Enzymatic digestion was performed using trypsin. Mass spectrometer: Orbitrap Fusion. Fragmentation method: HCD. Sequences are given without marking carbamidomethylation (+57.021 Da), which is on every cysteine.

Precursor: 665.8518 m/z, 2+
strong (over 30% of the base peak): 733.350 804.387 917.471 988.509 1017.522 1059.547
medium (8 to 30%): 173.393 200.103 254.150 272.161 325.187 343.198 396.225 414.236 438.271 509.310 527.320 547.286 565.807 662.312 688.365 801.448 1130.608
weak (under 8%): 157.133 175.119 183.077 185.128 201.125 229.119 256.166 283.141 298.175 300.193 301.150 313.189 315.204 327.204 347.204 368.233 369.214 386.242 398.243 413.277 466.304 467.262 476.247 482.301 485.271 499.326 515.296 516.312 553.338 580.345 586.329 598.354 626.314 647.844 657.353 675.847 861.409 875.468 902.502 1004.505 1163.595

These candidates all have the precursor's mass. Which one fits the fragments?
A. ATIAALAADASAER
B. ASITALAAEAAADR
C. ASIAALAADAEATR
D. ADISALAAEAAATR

C
For the b and y ions, the match counts are 1 for A, 3 for B, 15 for C and 2 for D.

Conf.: 99%
Assigned peaks: 157.13 int IA-CO | 175.12 y1 | 185.13 int IA | 201.13 int SI | 254.15 b3-H2O | 256.17 int IAA | 272.16 b3 | 315.20 a4 | 325.19 b4-H2O | 327.20 int AALA | 343.20 b4 | 347.20 y3 | 386.24 a5 | 396.23 b5-H2O | 414.24 b5 | 476.25 y4 | 499.33 a6 | 509.31 b6-H2O | 527.32 b6 | 547.29 y5 | 580.35 b7-H2O | 598.35 b7 | 662.31 y6 | 733.35 y7 | 804.39 y8 | 917.47 y9 | 988.51 y10 | 1059.55 y11